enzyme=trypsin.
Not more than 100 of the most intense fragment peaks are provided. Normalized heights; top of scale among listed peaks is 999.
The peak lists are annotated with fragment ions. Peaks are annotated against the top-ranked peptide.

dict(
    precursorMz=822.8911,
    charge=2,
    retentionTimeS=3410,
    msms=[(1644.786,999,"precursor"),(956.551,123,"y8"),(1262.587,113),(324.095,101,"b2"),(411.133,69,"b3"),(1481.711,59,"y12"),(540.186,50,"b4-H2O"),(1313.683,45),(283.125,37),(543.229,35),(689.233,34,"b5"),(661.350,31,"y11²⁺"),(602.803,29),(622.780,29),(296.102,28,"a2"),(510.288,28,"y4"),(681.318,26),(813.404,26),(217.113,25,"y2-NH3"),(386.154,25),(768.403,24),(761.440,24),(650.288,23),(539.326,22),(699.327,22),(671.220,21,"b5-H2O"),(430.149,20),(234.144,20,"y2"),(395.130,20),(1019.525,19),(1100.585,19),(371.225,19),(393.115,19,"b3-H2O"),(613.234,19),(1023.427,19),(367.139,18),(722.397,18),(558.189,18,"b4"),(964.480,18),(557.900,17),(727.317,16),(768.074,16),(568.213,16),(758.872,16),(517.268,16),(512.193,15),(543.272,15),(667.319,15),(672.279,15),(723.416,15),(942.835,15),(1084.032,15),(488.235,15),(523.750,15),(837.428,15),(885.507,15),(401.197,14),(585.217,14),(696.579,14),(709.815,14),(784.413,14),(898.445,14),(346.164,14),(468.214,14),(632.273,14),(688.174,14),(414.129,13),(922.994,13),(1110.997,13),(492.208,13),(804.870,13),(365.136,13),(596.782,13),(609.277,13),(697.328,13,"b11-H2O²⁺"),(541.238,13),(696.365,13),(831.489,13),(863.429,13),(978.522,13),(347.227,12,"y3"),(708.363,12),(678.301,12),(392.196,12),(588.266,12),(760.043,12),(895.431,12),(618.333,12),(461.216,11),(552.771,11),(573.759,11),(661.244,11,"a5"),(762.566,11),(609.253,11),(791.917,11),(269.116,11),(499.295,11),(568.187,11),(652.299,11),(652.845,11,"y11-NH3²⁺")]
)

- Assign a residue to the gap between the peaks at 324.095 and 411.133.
  The difference is 87.038, which corresponds to serine (S), residue mass 87.032.

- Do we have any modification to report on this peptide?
  Modified: yes (carbamidomethylation on C2).

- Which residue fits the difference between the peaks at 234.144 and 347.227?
  Gap 113.083: leucine or isoleucine (L/I), residue mass 113.084.

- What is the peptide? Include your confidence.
    YC(cam)SFMPVHIYLSK, probability 99%

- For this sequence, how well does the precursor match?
  Referenced to the computed m/z of 822.8993, the error is -9.9 ppm.

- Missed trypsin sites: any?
  None were missed.

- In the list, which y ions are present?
  y2, y3, y4, y8, y11 and y12.